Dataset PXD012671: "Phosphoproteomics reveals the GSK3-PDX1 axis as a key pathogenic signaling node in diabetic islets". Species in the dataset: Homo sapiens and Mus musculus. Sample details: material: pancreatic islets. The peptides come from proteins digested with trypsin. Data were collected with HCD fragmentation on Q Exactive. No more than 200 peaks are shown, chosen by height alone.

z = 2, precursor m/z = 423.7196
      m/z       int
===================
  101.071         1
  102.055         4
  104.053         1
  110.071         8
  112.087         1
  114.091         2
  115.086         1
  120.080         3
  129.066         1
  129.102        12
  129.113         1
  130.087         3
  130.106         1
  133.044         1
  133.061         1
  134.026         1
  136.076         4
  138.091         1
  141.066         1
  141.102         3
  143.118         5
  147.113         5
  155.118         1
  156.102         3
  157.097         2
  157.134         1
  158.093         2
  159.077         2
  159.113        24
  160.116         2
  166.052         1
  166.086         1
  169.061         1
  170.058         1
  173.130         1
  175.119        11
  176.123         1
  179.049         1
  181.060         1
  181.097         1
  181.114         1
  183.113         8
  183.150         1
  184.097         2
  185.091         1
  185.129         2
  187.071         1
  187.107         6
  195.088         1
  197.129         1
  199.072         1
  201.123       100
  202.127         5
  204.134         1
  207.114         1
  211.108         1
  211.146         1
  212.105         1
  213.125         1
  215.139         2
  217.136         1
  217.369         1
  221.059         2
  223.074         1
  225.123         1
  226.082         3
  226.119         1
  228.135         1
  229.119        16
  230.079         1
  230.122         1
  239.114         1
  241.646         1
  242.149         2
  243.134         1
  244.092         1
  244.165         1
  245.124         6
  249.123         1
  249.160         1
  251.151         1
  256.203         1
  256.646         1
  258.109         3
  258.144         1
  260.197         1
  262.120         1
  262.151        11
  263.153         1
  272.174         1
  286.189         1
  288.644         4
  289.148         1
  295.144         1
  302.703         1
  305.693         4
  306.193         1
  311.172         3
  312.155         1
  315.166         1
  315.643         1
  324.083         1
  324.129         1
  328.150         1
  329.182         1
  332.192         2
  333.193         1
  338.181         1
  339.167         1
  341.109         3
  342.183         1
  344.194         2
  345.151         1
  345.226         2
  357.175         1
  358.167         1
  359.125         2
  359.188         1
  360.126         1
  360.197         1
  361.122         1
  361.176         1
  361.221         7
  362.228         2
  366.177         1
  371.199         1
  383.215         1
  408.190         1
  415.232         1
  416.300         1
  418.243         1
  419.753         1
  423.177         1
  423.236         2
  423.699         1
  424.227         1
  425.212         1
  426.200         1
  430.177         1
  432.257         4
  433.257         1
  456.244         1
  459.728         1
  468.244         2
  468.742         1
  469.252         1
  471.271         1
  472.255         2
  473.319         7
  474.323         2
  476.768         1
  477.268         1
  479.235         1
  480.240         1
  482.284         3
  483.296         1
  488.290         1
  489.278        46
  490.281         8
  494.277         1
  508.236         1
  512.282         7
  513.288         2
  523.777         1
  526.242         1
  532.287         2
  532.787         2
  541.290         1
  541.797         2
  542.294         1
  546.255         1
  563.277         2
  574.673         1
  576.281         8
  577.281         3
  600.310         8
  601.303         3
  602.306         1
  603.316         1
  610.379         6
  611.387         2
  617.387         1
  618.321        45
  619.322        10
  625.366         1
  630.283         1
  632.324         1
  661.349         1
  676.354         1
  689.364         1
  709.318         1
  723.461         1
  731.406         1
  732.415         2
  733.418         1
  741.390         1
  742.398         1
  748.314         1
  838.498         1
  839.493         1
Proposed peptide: DLEGAVSR (0.99)
Chemical formula: C34H59N11O14
Calculated monoisotopic mass: 845.4243 Da
Explained intensity: 59%
Backbone bonds with an ion: 7 of 7
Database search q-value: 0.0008
Measured neutral mass: 845.425 Da
Explained peaks:
175.119 y1
262.151 y2
361.221 y3
432.257 y4
489.278 y5
618.321 y6
731.406 y7
229.119 b2
158.093 y1-NH3
245.124 y2-NH3
344.194 y3-NH3
415.232 y4-NH3
471.271 y5-H2O
472.255 y5-NH3
600.310 y6-H2O
211.108 b2-H2O
201.123 a2
101.071 GA-CO internal
129.066 GA internal
159.077 EG-CO internal
159.113 VS-CO internal
169.061 EG-H2O internal
187.071 EG internal
187.107 VS internal
215.139 LE-CO internal
225.123 LE-H2O internal
228.135 GAV internal
243.134 LE internal
258.109 EGA internal
258.144 AVS internal
315.166 GAVS internal
357.175 EGAV internal
102.055 Imm-E
112.087 Imm-R-NH3
129.113 Imm-R
160.116 VS-CO internal M+1
176.123 y1 M+1
202.127 a2 M+1
230.122 b2 M+1
263.153 y2 M+1
433.257 y4 M+1
490.281 y5 M+1
619.322 y6 M+1